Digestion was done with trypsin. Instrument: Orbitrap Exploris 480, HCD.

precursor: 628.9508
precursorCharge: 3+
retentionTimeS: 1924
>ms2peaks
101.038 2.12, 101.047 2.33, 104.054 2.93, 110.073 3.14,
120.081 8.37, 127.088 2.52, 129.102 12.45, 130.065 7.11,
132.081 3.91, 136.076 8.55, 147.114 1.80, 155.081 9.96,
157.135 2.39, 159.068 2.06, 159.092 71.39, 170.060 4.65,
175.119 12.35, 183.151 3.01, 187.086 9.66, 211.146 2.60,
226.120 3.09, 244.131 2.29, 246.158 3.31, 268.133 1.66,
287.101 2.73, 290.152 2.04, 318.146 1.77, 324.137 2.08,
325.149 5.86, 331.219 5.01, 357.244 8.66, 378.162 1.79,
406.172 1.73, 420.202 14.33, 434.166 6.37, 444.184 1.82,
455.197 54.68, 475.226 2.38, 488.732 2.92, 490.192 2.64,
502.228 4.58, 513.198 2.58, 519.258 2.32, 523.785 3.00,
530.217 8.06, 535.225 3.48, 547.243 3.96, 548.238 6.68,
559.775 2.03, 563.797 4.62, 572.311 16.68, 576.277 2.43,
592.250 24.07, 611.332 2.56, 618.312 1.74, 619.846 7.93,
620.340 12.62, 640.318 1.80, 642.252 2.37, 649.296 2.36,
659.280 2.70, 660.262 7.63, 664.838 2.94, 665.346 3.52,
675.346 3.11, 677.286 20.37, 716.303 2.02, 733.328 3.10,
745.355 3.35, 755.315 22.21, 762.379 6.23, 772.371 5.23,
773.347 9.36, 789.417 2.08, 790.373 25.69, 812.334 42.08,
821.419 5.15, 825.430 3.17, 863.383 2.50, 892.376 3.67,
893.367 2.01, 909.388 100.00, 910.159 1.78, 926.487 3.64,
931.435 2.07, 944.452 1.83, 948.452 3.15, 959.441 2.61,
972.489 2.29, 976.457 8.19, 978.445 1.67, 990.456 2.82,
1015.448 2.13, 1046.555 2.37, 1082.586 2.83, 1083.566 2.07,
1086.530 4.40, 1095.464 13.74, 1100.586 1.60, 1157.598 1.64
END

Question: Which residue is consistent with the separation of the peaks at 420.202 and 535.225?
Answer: Measured gap 115.023 versus residue mass 115.027: a match to aspartate (D).

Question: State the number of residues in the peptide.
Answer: 16 residues long.

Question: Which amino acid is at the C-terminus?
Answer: Arginine, symbol R.

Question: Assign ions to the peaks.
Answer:
| m/z | ion |
|---|---|
| 175.119 | y1 |
| 420.202 | y3 |
| 535.225 | y4 |
| 592.250 | y5 |
| 755.315 | y6 |
| 378.162 | y6++ |
| 812.334 | y7 |
| 909.388 | y8 |
| 455.197 | y8++ |
| 1095.464 | y9 |
| 548.238 | y9++ |
| 244.131 | b2 |
| 530.217 | b5 |
| 677.286 | b6 |
| 790.373 | b7 |
| 976.457 | b8 |
| 488.732 | b8++ |
| 733.328 | b13++ |
| 226.120 | b2-H2O |
| 513.198 | b5-NH3 |
| 659.280 | b6-H2O |
| 660.262 | b6-NH3 |
| 772.371 | b7-H2O |
| 773.347 | b7-NH3 |
| 502.228 | a5 |
| 649.296 | a6 |
| 762.379 | a7 |
| 948.452 | a8 |
| 127.088 | int PG-CO |
| 155.081 | int PG |
| 287.101 | int DGN |
| 318.146 | int PGY |
| 434.166 | int DGNF |
| 490.192 | int PGYGD |
| 104.054 | M immonium |
| 120.081 | F immonium |
| 136.076 | Y immonium |
| 159.092 | W immonium |

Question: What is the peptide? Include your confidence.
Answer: DKDGNFIWPGYGDNMR
Probability correct: 0.98

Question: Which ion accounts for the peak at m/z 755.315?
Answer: At m/z 755.315 the ion is y6, which denotes the last 6 residues (YGDNMR), charge 1+.

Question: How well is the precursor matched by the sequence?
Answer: That is an error of +2.4 ppm, since the calculated m/z is 628.9493.

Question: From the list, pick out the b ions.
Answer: b2, b5, b6, b7, b8 and b13.

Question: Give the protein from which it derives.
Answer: Phosphoenolpyruvate carboxykinase [GTP] (pckG, A0A2N8IW87), residues 507 to 522.